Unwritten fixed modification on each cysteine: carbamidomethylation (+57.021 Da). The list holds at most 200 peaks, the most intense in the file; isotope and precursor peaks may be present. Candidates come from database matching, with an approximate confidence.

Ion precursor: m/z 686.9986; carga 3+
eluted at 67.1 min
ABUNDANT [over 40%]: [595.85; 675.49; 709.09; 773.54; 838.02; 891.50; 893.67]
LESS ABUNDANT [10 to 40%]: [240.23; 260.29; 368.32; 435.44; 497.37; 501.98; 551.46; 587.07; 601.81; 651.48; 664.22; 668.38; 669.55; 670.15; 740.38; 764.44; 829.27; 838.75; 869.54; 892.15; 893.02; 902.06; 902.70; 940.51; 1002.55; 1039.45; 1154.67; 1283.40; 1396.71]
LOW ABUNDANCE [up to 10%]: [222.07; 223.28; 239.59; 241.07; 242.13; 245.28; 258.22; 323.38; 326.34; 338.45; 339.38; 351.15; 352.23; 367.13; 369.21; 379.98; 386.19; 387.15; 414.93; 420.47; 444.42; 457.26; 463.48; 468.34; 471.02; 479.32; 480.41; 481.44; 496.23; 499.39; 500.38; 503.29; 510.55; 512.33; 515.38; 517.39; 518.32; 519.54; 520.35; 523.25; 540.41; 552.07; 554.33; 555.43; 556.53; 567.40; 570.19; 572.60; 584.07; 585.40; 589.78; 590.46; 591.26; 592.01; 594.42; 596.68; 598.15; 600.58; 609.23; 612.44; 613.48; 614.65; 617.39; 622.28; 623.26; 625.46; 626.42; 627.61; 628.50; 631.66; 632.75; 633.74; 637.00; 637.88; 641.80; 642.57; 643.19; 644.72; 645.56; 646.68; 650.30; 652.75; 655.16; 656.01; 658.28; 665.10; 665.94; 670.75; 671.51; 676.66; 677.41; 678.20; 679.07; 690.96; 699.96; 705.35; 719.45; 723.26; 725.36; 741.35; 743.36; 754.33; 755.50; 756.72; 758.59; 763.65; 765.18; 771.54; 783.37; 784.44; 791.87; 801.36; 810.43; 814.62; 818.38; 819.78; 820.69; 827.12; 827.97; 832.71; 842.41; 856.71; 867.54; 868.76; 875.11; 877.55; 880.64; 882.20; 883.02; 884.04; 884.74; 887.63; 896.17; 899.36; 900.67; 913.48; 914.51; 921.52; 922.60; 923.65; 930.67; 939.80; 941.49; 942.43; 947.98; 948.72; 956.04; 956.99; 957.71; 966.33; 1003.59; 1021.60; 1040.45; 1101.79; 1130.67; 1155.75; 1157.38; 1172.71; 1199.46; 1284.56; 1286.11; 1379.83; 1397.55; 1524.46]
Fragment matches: 260.29 is y2; 517.39 is y4; 1002.55 is y8; 501.98 is y8^2; 551.46 is y9^2; 709.09 is y12^2; 773.54 is y13^2; 838.02 is y14^2; 902.06 is y15^2; 601.81 is y15^3; 900.67 is b15^2; 499.39 is y4-18; 869.54 is y7-18; 764.44 is y13-18^2; 240.23 is b2-17; 496.23 is b4-18; 1039.45 is b9-18; 891.50 is b15-18^2; 947.98 is b16-18^2; 368.32 is y9^3 or b3-17; 587.07 is y10^2 or b10^2; 651.48 is y11^2 or b11^2; 740.38 is b6-18 or y6-18; 500.38 is y4-18 iso1; 518.32 is y4 iso1; 1003.59 is y8 iso1; 1040.45 is b9-18 iso1
First choice: QQQEEDEAVDEIKQEIK
Posterior probability: 0.99
Other contenders: n/a
PTMs: none
Elemental formula: C85H139N23O36
Mass error: -0.6 ppm
Matched intensity: 44%
Bond coverage: 8 of 16
Protein: Protein transport protein SEC9 (SEC9, P40357)
Organism: Saccharomyces cerevisiae
Stretches of unproven order: D6-A8, D10-K13, Q14-E15, I16-K17

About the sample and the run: Taxon: Saccharomyces cerevisiae. Experimental condition: material: mother cells; treatment: alpha-factor synchronization; time: one cell cycle after G1 release; fraction: fraction 2. The proteins had been digested by trypsin. Instrument: LTQ Orbitrap. Fragments were measured at unit resolution, so match them within 0.5 m/z.